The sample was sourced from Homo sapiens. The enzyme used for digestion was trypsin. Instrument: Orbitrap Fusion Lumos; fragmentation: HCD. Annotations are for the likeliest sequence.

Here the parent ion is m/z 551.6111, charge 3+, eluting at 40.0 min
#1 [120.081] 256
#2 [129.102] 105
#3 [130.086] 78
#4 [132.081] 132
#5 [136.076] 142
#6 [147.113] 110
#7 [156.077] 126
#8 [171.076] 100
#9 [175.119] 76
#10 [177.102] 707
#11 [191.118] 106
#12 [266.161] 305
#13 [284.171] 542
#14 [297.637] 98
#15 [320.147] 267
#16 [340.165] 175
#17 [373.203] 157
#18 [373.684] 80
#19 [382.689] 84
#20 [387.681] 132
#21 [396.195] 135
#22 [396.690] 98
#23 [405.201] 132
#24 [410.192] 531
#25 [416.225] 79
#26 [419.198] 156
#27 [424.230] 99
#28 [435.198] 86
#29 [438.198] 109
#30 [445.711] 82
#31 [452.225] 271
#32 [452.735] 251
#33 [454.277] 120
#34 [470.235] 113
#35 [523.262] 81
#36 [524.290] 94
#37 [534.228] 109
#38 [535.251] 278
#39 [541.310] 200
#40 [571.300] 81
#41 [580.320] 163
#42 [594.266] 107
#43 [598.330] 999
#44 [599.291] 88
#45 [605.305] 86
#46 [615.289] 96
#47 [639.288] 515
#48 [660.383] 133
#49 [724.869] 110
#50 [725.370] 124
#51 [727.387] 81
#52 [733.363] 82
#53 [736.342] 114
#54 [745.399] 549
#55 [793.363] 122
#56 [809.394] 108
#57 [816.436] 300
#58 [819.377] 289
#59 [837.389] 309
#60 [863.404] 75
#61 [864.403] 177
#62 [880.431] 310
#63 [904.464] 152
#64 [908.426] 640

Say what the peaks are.
147.113,y1 +K
284.171,y2 +H
454.277,y4 +GI
541.310,y5 +S
598.330,y6 +G
745.399,y7 +F
373.203,y7^2
816.436,y8 +A
724.869,y13^2
639.288,b4
320.147,b4^2
736.342,b5 +P
837.389,b6 +T
419.198,b6^2
908.426,b7 +A
129.102,y1-H2O
130.086,y1-NH3
266.161,y2-H2O
580.320,y6-H2O
727.387,y7-H2O
819.377,b6-H2O
410.192,b6-H2O^2
445.711,b7-H2O^2
177.102,a1
340.165,a2
809.394,a6
880.431,a7
435.198,int. YRD
470.235,int. RDPT
120.081,imm. F
136.076,imm. Y
725.370,y13^2 isotope

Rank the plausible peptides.
  [Carbamidomethyl]-FYRDPTAFGSGIHK | probable, 85%
  none of these | outside chance, 15%

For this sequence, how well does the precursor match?
The m/z calculates to 551.6108, so the error is +0.5 ppm.